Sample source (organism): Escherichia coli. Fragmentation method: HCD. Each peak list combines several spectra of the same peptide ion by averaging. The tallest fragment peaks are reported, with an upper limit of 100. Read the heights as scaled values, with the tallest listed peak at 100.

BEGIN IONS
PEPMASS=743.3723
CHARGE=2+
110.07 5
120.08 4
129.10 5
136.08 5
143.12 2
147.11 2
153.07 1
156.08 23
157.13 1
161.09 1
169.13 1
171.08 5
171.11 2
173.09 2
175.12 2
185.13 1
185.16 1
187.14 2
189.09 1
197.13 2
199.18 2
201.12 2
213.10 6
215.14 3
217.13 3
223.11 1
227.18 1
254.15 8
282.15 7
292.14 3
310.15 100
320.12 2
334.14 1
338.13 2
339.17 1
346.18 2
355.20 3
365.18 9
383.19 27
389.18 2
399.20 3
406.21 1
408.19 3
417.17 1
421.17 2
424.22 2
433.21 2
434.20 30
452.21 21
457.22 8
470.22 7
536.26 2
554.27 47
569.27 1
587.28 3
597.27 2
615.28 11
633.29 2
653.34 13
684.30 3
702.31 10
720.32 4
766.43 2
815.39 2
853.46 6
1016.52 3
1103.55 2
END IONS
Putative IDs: {"Q(-17.03)GITSYSLVPFPGH": "99%"}
Explained intensity: 82%; Protein match: Adenine phosphoribosyltransferase (apt, P69503); Stretches of unproven order: Q1-I3
Fragment assignments:
* 310.15 = y3
* 554.27 = y5
* 383.19 = b4
* 156.08 = y1
* 452.21 = b5-H2O
* 653.34 = y6
* 615.28 = b6-H2O
* 702.31 = b7-H2O
* 365.18 = b4-H2O
* 254.15 = a3
* 457.22 = y4
* 470.22 = b5
* 282.15 = b3
* 213.10 = y2
* 853.46 = y8
* 136.08 = immonium Y
* 110.07 = immonium H
* 171.08 = int TS-H2O
* 720.32 = b7
* 120.08 = immonium F
* 399.20 = int PFPG
* 1016.52 = y9
* 355.20 = a4
* 215.14 = int IT
* 292.14 = y3-H2O
* 815.39 = b8-H2O
* 201.12 = int SL
* 320.12 = int SYS-H2O
* 197.13 = int VP
* 187.14 = int IT-CO
* 143.12 = int GI-CO
* 766.43 = y7
* 1103.55 = y10
* 171.11 = int GI
* 338.13 = int SYS
* 633.29 = b6
* 161.09 = int TS-CO
* 169.13 = int VP-CO
* 189.09 = int TS